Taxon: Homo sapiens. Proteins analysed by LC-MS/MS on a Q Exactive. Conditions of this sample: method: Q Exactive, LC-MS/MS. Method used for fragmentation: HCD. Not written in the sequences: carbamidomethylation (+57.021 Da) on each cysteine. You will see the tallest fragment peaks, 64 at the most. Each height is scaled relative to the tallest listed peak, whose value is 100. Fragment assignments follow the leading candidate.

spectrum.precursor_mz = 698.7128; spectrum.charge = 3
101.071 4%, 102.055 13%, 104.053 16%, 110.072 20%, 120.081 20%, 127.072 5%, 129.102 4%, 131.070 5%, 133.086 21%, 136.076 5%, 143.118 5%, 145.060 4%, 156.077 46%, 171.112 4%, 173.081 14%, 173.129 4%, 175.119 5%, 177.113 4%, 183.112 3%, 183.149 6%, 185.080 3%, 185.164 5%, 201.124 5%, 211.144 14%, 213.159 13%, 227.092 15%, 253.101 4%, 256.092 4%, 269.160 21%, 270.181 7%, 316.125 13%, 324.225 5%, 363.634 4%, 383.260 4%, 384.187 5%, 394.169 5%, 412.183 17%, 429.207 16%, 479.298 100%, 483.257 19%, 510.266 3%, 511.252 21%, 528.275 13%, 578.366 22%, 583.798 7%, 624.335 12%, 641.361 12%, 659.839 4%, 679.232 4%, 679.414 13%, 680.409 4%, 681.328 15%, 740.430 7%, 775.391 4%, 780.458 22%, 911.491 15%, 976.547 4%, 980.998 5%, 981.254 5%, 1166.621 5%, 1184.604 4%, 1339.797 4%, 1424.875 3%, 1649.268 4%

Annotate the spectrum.
y4 = 479.298 | y1 = 156.077 | y7 = 780.458 | y5 = 578.366 | b6-NH3 = 511.252 | y2 = 269.160 | H immonium = 110.072 | b5-NH3 = 412.183 | M immonium = 104.053 | b5 = 429.207 | y8 = 911.491 | int(PL) = 211.144 | int(LV) = 213.159 | b6 = 528.275 | E immonium = 102.055 | b4 = 316.125 | y6 = 679.414 | b7 = 641.361 | b7-NH3 = 624.335 | b8 = 740.430 | int(LVG) = 270.181 | y11-H2O(2+) = 583.798 | int(PL-CO) = 183.149 | int(PLL) = 324.225 | int(TV) = 201.124 | int(GL-CO) = 143.118 | int(LV-CO) = 185.164 | int(TV-CO) = 173.129 | int(GL) = 171.112 | y11 = 1184.604 | b2 = 145.060 | b6-H2O = 510.266 | int(TV-H2O) = 183.112

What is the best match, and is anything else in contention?
SGGNLVLVGLGSEMTTVPLLH (confidence 99%)